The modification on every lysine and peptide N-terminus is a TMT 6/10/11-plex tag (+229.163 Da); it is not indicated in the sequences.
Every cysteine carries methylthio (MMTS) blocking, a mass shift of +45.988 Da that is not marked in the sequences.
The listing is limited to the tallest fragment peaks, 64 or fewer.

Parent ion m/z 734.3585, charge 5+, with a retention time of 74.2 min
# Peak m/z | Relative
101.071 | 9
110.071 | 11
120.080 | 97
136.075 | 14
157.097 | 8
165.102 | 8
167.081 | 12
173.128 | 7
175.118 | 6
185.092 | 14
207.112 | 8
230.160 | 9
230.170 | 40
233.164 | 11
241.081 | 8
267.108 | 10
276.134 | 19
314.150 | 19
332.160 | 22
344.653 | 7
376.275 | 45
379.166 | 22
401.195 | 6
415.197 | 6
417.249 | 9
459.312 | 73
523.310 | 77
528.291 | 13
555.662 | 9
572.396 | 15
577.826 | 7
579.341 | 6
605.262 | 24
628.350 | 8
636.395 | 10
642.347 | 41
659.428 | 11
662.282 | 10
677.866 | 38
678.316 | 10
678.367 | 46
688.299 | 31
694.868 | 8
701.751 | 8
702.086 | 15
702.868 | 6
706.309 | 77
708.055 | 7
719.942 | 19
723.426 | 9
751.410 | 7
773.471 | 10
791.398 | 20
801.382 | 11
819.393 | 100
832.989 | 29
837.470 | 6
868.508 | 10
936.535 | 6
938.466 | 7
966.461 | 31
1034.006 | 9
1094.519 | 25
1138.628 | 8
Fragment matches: {"819.393": "b5+", "120.080": "imm F", "523.310": "y2+", "706.309": "b4+", "459.312": "y2-CH4SO+", "376.275": "y1+", "230.170": "intact tag", "688.299": "b4-H2O+", "966.461": "b6+", "1094.519": "b7+", "605.262": "b3+", "379.166": "b1+", "332.160": "PSF internal", "791.398": "a5+", "314.150": "PSF-H2O internal", "276.134": "FQ internal", "572.396": "y3-CH4SO+", "185.092": "PS internal", "136.075": "imm Y", "167.081": "PS-H2O internal", "110.071": "imm H", "659.428": "y4-CH4SO+", "801.382": "b5-H2O+", "636.395": "y3+", "773.471": "y5-CH4SO+", "678.316": "a4+", "267.108": "HE internal", "101.071": "imm Q", "723.426": "y4+", "157.097": "PS-CO internal", "1138.628": "y8-CH4SO+", "938.466": "a6+", "936.535": "y6-CH4SO+", "837.470": "y5+"}
Likeliest peptide: CPETLFQPSFIGM[+15.9949]ESAGIHETTYNSIM[+15.9949]K
Assignment confidence: fairly high
PTMs: oxidation on M13 and oxidation on M27 | Formula: C155[13C]8H253N35[15N]2O50S4 | Monoisotopic mass: 3666.7484 Da | Intensity explained: 70% | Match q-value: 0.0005 | Order not shown by the fragments: P2-E3, P8-Y23

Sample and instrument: In terms of species, the sample is from Mus musculus. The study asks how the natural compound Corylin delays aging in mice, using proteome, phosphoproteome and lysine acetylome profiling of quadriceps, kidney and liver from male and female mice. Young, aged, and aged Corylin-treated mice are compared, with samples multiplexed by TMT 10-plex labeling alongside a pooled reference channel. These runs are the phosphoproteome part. Recorded for this sample: strain: C57BL/6J; material: quadriceps muscle; extract: TiO2 phosphopeptide enrichment (acetyl-lysine flow-through); sex: female; mixed groups: young, aged, aged + Corylin, pooled reference. The sample was digested using trypsin. The instrument in this experiment was Orbitrap Fusion Lumos.